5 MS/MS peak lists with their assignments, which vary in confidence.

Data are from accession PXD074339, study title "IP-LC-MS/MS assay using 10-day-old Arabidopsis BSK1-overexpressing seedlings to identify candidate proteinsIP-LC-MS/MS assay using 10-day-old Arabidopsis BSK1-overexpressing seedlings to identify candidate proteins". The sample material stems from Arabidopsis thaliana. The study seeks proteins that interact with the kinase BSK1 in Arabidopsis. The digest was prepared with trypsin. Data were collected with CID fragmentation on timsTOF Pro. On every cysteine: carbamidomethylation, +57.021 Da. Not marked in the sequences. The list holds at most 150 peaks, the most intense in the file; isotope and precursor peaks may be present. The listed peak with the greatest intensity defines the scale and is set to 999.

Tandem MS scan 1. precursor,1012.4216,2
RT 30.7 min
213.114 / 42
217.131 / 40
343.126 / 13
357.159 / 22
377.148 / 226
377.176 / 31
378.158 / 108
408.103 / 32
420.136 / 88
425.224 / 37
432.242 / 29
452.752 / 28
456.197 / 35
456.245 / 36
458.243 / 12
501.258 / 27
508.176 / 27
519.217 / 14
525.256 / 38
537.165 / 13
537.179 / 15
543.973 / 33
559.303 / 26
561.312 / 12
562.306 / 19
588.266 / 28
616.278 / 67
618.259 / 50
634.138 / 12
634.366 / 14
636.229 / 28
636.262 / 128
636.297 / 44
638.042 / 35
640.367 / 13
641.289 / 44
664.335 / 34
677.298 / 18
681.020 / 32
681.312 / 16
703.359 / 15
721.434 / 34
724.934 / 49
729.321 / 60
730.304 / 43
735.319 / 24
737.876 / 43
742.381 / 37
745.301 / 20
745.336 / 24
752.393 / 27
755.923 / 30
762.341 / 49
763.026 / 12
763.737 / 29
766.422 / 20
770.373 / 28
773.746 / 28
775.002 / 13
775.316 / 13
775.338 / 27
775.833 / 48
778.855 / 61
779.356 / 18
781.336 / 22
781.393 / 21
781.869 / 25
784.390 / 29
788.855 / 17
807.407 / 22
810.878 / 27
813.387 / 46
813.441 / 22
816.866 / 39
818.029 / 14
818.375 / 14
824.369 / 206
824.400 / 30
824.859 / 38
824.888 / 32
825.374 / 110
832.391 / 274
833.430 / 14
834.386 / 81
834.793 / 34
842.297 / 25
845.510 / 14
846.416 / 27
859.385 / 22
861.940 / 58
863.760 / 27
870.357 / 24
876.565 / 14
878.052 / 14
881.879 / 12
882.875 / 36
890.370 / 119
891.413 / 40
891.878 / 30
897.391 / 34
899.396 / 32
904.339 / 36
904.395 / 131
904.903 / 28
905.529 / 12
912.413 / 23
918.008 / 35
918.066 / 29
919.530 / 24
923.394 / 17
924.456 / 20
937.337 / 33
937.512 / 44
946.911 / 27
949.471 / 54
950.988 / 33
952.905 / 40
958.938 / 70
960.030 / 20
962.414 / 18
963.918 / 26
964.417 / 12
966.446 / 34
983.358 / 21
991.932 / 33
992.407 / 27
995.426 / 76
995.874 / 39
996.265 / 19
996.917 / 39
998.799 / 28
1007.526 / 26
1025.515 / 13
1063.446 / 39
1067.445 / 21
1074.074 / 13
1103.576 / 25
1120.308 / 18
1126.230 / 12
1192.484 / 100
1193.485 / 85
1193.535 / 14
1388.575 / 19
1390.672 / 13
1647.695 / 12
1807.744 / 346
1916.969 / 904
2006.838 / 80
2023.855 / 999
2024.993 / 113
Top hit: CCSELRQEEPVCVCPT
Match probability: 60%
Fragment matches: 377.15 y3, 408.10 b3, 636.26 b10-H2O++, 735.32 y6, 824.37 b13++, 832.39 y7, 923.39 y15-H2O++, 952.91 b15++, 1063.45 b8, 1192.48 b9, 1193.49 b9 isotope, 1647.70 b13, 1807.74 b14, 2023.86 precursor

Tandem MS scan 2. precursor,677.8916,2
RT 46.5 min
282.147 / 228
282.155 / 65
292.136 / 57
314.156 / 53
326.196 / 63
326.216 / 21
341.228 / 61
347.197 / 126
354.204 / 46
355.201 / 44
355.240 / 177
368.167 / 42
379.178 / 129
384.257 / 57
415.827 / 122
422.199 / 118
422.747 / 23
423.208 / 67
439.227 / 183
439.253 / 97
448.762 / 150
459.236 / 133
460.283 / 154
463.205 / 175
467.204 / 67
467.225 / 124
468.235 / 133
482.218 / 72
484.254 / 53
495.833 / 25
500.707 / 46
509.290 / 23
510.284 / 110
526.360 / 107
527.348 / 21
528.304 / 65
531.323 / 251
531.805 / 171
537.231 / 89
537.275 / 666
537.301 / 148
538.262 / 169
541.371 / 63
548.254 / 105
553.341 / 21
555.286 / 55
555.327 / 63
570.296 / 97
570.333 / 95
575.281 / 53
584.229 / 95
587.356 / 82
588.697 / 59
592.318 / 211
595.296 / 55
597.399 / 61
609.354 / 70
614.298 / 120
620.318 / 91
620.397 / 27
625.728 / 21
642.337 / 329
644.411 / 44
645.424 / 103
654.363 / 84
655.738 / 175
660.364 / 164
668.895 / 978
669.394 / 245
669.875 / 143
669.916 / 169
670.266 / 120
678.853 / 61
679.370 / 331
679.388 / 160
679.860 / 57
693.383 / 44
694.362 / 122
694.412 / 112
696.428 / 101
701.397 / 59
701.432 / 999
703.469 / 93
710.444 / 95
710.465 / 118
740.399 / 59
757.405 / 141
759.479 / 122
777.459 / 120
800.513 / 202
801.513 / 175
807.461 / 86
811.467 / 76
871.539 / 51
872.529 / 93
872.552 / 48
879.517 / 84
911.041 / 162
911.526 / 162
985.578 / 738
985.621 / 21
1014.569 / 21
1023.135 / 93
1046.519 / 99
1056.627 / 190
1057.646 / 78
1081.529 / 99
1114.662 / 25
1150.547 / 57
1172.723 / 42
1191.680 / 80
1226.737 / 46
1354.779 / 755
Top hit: QGIANAVGLALAEK
Match probability: 99%
Monoisotopic mass: 1353.7616 Da
Peptide ends: one end was not made by the enzyme
Fragment matches: 282.15 b3-NH3, 347.20 y3, 355.24 int(GLAL), 460.28 y4, 467.23 b5-NH3, 484.25 b5, 531.32 y5, 537.28 b6-H2O, 538.26 b6-NH3, 555.29 b6, 644.41 y6, 654.36 b7, 668.90 precursor-H2O++, 669.39 precursor-H2O++ isotope, 693.38 b8-H2O, 694.36 b8-NH3, 701.43 y7, 800.51 y8, 801.51 y8 isotope, 807.46 b9-NH3, 871.54 y9, 985.58 y10, 1056.63 y11, 1226.74 y13, 1354.78 precursor

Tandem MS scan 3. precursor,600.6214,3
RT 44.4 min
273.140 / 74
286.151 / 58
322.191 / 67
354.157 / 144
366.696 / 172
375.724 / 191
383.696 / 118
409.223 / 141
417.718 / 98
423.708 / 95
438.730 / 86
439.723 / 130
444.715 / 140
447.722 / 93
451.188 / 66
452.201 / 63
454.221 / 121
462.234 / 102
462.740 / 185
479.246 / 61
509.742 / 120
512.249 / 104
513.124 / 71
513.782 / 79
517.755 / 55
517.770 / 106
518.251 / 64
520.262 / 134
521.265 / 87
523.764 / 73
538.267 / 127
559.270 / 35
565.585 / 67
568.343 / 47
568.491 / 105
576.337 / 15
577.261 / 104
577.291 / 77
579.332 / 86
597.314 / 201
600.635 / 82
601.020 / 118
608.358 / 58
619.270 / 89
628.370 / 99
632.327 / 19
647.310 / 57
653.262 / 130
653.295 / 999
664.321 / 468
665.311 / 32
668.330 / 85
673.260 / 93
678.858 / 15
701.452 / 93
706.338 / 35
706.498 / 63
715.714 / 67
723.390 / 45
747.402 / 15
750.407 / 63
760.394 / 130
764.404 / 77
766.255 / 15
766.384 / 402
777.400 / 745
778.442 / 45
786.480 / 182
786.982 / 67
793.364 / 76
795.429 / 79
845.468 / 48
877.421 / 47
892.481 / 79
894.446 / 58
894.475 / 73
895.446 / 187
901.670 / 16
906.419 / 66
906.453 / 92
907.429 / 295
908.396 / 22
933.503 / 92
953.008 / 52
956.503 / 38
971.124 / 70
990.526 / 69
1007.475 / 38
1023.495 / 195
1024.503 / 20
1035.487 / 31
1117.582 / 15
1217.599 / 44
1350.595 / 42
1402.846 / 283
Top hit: TGRFDSLEQLDEFSR
Match probability: 90%
Monoisotopic mass: 1798.8486 Da
Peptide ends: one end was not made by the enzyme
Fragment matches: 383.70 y6++, 409.22 y3, 444.72 b8-H2O++, 447.72 y7++, 512.25 y8++, 517.76 b9++, 520.26 y4-H2O, 521.27 y4-H2O isotope, 538.27 y4, 559.27 b5-H2O, 577.29 b5, 600.64 precursor+++, 653.30 y5, 664.32 b6, 766.38 y6, 777.40 b7, 877.42 y7-NH3, 894.45 y7, 906.45 b8, 1023.50 y8, 1024.50 y8 isotope

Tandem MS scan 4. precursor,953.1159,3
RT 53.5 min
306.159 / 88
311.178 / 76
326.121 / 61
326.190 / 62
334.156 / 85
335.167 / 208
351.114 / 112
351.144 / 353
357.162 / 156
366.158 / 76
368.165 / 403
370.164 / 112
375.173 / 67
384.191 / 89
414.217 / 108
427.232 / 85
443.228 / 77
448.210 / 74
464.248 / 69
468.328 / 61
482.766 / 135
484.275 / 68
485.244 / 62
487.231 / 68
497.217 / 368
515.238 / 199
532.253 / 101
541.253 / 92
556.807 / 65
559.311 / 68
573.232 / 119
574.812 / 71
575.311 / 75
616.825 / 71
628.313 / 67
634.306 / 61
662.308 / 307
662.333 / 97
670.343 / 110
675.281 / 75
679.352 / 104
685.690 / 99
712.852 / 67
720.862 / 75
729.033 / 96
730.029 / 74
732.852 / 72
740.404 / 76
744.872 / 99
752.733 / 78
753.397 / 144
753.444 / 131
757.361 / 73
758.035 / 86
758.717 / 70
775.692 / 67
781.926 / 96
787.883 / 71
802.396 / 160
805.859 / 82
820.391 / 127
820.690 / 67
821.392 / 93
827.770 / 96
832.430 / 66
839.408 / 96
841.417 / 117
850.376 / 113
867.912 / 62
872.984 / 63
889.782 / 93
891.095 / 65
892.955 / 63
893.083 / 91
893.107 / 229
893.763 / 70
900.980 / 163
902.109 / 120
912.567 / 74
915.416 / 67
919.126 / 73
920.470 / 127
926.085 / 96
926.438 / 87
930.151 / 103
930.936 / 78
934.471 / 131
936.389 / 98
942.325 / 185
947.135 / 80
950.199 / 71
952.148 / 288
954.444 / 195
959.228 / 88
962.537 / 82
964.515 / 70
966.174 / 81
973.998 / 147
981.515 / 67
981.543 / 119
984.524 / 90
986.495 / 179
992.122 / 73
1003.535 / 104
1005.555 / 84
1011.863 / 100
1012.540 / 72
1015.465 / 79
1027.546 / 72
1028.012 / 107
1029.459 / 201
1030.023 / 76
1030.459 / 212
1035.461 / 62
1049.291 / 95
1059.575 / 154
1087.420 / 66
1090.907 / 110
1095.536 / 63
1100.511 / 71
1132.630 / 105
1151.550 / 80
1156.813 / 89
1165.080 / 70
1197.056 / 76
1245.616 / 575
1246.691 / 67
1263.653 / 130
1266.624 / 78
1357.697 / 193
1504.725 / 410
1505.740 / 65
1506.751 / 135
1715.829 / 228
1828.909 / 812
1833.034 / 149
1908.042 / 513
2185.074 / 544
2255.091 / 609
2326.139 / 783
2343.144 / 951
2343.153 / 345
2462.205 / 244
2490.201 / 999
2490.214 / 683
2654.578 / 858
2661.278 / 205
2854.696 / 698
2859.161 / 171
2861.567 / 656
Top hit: IAATMENAQKGEIM[Oxidation]PNIPQMSAFWY
Match probability: 85%
Monoisotopic mass: 2856.3285 Da
Peptide ends: one end was not made by the enzyme
Fragment matches: 357.16 int(PQM), 368.17 y2, 375.17 int(AATM), 443.23 int(QKGE), 487.23 int(EIM[Oxidation]P), 515.24 y3, 662.31 int(PQMSAF), 670.34 b13-H2O++, 679.35 b13++, 802.40 b8, 947.14 precursor-H2O+++, 1029.46 y8, 1030.46 y8 isotope, 1245.62 b23++, 1357.70 b13, 1504.73 b14, 1505.74 b14 isotope, 1715.83 b16, 1828.91 b17, 2185.07 b20, 2255.09 b21-NH3, 2326.14 b22-NH3, 2343.14 b22, 2462.21 a23, 2490.20 b23

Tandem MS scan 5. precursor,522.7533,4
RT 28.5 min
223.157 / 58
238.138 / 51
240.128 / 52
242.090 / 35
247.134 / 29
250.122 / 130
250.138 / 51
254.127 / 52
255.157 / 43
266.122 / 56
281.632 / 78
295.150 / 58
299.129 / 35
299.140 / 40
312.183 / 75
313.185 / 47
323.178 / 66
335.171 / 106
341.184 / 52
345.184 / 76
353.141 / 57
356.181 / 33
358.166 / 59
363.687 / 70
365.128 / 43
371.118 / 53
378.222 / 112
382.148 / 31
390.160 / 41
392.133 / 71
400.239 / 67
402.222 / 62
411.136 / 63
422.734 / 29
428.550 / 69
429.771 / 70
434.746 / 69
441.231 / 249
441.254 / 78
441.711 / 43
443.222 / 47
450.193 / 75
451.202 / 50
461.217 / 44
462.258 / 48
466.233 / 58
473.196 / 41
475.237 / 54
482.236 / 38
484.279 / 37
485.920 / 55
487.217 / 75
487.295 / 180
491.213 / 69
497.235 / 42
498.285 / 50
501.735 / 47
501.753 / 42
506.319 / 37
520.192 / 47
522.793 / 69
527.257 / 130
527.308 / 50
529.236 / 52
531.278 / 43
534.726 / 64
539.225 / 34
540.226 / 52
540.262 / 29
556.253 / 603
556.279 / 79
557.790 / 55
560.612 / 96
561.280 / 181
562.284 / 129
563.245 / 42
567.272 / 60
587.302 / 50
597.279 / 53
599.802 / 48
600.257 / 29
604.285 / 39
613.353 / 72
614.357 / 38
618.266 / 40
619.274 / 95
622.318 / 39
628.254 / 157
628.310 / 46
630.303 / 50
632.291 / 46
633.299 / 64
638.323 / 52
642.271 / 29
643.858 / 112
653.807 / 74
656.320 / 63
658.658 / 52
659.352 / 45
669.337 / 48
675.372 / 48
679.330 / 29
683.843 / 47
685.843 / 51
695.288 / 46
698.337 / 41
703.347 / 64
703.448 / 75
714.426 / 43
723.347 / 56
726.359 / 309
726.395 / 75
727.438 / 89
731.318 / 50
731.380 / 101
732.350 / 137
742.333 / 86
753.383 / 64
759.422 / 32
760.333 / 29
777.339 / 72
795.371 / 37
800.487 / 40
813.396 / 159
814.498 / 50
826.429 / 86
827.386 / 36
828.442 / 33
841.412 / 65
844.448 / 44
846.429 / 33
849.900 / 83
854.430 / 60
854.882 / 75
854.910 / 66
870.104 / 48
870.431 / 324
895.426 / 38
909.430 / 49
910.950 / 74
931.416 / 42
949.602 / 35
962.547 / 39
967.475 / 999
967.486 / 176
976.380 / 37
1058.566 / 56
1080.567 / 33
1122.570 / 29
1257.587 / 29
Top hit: NYIEDHHVLPGSGIDEHR
Match probability: 90%
Monoisotopic mass: 2086.9821 Da
Peptide ends: one end was not made by the enzyme
Fragment matches: 250.12 a2, 295.15 y2-NH3, 299.14 int(PGSG), 312.18 y2, 335.17 y5++, 358.17 int(IED), 363.69 y6++, 390.16 int(DHH), 441.23 y3, 475.24 y9-H2O++, 539.23 y4-NH3, 556.25 y4, 561.28 b9++, 638.32 b11++, 658.66 y17+++, 669.34 y5, 726.36 y6, 795.37 y7-H2O, 813.40 y7, 870.43 y8, 967.48 y9, 1080.57 y10